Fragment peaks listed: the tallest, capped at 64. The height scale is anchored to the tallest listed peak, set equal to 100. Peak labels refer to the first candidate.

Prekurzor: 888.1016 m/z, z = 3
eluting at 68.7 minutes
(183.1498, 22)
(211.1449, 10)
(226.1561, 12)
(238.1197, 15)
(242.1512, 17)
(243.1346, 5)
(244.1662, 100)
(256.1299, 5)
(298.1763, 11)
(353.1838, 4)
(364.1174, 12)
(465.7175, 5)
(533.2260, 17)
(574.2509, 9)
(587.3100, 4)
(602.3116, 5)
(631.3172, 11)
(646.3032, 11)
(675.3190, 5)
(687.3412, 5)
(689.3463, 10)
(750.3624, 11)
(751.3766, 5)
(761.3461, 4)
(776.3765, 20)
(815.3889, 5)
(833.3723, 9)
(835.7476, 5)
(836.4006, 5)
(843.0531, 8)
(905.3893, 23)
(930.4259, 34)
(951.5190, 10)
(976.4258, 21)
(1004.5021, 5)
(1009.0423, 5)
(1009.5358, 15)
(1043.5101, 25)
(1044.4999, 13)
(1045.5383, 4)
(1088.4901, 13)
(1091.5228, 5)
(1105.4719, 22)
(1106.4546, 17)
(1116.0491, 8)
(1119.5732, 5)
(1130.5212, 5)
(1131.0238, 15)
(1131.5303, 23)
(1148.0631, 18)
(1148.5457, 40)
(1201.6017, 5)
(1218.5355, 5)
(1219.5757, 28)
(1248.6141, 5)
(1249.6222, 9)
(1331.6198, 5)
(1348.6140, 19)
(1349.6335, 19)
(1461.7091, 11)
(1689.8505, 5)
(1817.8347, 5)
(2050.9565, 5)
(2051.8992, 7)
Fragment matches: 226.16 = y2-H2O; 238.12 = b3-H2O; 244.17 = y2; 256.13 = b3; 298.18 = int SPI; 364.12 = int SM(+15.99)E; 574.25 = int PISM(+15.99)E; 602.31 = y5; 687.34 = int PISM(+15.99)EL; 689.35 = y6; 776.38 = y7; 836.40 = y16-H2O^2; 1004.50 = y9; 1088.49 = b10; 1091.52 = y10; 1130.52 = y11-H2O; 1131.53 = y11-NH3; 1148.55 = y11; 1219.58 = y12; 1331.62 = y13-NH3; 1348.61 = y13; 1461.71 = y14; 1689.85 = y16
Candidate: ASPISM(+15.99)ELQDLIEAGSDISSKDDPK 99%
Elemental formula: C111H184N28O45S; Error: +5.2 ppm; Protein match: Elongation factor 2 (efbA, P15112); Species: Dictyostelium discoideum; Neutral mass: 2661.283 Da; Stretches of unproven order: A1-P3, I4-Q9, D17-I18, K21-D23, P24-K25

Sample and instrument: The sample was obtained from Dictyostelium discoideum. Peptides were generated by digestion with trypsin. Recorded with HCD fragmentation (instrument: Q Exactive).